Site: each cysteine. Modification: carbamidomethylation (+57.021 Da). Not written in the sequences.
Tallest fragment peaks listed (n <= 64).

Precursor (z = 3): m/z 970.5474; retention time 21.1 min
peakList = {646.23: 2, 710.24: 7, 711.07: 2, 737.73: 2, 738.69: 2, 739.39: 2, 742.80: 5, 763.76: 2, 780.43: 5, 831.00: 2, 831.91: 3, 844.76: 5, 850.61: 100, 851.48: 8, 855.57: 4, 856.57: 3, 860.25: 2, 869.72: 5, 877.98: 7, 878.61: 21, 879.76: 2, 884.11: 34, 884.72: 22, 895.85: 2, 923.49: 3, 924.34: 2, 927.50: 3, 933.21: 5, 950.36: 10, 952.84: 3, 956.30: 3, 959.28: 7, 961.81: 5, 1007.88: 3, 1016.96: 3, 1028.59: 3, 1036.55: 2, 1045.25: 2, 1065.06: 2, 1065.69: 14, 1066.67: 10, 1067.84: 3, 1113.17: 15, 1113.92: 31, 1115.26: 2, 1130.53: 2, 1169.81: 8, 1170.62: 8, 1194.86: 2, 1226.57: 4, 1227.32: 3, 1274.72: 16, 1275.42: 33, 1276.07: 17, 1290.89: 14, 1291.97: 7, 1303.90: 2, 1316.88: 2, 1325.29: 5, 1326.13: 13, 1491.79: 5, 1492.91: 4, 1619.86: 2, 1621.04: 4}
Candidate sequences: none found

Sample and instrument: Sampled organism(s): Homo sapiens. Sample conditions: strain: HEK293T; material: Flag-immunopurified G6PD from cells; genotype: G6PD site-specific acetyl-lysine K432; extract: in-gel trypsin digest of G6PD band. Proteolytic enzyme: trypsin. Which instrument and fragmentation? LTQ Orbitrap and CID. Fragment tolerance: 0.5 m/z.